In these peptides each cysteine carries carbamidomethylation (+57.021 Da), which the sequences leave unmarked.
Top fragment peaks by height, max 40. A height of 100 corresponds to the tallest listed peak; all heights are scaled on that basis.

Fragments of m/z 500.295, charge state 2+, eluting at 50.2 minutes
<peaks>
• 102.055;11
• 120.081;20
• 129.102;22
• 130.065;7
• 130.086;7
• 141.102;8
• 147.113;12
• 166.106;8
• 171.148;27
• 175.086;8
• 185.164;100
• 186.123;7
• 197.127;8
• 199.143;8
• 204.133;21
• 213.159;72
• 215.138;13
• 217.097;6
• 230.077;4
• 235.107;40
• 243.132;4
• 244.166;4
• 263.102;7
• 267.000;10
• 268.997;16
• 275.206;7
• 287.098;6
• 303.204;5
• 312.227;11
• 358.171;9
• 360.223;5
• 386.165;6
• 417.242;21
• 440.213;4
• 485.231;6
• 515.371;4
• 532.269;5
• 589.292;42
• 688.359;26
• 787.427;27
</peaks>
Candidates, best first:
1. IVVVGDGGVGK: 99%
Modified residues: none | Formula: C44H78N12O14 | Backbone bonds with an ion: 9 of 10 | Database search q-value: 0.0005 | Precursor neutral mass: 998.575 Da | Order not shown by the fragments: I1-V2
Fragment matches: [(129.10, "y(1)-18"), (130.09, "y(1)-17"), (147.11, "y(1)"), (171.15, "internal VV-28"), (185.16, "a(2)"), (186.12, "y(2)-18"), (199.14, "internal VV"), (204.13, "y(2)"), (213.16, "b(2)"), (230.08, "internal GDG"), (287.10, "internal GDGG"), (303.20, "y(3)"), (312.23, "b(3)"), (360.22, "y(4)"), (417.24, "y(5)"), (532.27, "y(6)"), (589.29, "y(7)"), (688.36, "y(8)"), (787.43, "y(9)")]

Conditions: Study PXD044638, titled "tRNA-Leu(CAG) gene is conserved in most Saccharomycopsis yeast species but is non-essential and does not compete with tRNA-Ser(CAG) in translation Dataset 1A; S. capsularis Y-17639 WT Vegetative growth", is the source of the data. Sample: Saccharomycopsis capsularis. Experimental condition: strain: NRRL Y-17639; genotype: wild type; material: cells; medium: YPD agar; time: vegetative growth, 3 days. Digestion was done with trypsin. Which instrument and fragmentation? Q Exactive and HCD.